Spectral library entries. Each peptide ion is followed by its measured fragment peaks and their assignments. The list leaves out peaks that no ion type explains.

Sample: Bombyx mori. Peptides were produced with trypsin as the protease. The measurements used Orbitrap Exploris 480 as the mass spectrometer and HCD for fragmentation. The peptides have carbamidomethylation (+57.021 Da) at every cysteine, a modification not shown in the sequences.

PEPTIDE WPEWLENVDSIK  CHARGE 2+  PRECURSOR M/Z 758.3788
159.09 100 imm(W)
199.11 27 PE-CO internal
227.10 37 PE internal
256.14 14 a2
260.20 11 y2
284.14 14 b2
347.23 22 y3
413.18 44 b3
462.26 19 y4
526.27 10 PEWL internal
665.34 23 y11^2+
675.37 26 y6
804.41 44 y7
917.49 49 y8
1103.58 59 y9
1232.62 33 y10
1329.67 35 y11
Match probability: 99%